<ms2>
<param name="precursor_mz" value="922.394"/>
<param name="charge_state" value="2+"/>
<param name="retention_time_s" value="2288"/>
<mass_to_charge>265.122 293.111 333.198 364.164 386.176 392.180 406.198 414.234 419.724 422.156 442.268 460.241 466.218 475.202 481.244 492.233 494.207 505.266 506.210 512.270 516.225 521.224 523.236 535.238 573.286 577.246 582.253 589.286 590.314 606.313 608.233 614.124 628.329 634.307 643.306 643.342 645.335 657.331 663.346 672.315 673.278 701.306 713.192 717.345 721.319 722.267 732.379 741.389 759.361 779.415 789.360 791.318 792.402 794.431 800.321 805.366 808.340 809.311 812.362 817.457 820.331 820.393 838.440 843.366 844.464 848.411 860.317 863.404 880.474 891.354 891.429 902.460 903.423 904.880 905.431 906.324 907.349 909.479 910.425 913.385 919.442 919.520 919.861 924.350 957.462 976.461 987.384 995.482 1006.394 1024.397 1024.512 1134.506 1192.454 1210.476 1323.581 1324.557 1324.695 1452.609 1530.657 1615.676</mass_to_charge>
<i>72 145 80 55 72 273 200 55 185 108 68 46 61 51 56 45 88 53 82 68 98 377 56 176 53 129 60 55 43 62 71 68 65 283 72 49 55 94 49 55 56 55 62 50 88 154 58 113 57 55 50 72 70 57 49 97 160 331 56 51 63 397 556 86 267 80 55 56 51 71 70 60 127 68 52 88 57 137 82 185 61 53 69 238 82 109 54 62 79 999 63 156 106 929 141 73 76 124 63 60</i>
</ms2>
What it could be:
1. VEYELWTNSNDEC[Carbamidomethyl]GK	0.99
Formula: C78H114N20O30S; Monoisotopic mass: 1842.7730 Da; Share of listed intensity explained: 48%; Backbone bonds with an ion: 9 of 14; Order taken from the database: V1-E2, T7-N8, D11-E12, C13-K15
Peak assignments: 364.164 y3 +C[Carbamidomethyl]GK | 608.233 y5 +DE | 722.267 y6 +N | 809.311 y7 +S | 1024.397 y9 +TN | 1210.476 y10 +W | 1323.581 y11 +L | 1452.609 y12 +E | 1615.676 y13 +Y | 808.340 y13++ | 392.180 b3 +VEY | 521.224 b4 +E | 634.307 b5 +L | 820.393 b6 +W | 475.202 y4-H2O | 906.324 y8-NH3 | 1006.394 y9-H2O | 1192.454 y10-H2O | 903.423 b7-H2O | 606.313 a5 | 913.385 parent-H2O++ | 293.111 EY internal | 406.198 YEL internal | 422.156 EYE internal | 535.238 EYEL internal

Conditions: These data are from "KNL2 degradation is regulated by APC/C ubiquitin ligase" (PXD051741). Sample origin: Arabidopsis thaliana. The sample: extract: IgG bead affinity purification, in-gel tryptic digest. Proteins were proteolysed with trypsin. Instrument for these spectra: maXis.